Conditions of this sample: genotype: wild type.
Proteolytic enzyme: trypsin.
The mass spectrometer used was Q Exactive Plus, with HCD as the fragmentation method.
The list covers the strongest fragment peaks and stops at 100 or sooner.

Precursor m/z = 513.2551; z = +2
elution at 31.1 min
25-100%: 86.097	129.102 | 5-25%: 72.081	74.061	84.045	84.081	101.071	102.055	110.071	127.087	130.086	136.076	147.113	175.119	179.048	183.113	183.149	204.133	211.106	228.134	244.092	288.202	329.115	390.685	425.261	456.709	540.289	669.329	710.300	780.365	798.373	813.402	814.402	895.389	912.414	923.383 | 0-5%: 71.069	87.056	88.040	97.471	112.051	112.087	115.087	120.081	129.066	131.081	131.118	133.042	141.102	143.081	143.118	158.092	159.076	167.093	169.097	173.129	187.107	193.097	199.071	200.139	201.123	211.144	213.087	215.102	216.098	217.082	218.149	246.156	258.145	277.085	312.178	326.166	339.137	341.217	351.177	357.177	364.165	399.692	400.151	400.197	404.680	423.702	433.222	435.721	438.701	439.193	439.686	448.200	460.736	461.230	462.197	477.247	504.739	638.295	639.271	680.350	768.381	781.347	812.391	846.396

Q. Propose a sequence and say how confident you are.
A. INEEDHLR (confidence 0.99)

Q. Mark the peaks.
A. 84.045 imm(E-18); 86.097 imm(L/I); 87.056 imm(N); 88.040 imm(D); 102.055 imm(E); 110.071 imm(H); 112.087 imm(R-17); 158.092 y1-17; 175.119 y1; 200.139 a2; 211.106 b2-17; 216.098 int(NE-28); 228.134 b2; 244.092 int(NE); 288.202 y2; 326.166 y5-18^2; 357.177 b3; 390.685 y6-18^2; 399.692 y6^2; 425.261 y3; 448.200 y7-17^2; 456.709 y7^2; 504.739 prec-17^2; 540.289 y4; 669.329 y5; 780.365 y6-18; 781.347 y6-17; 798.373 y6; 895.389 y7-17; 912.414 y7

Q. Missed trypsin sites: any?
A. None.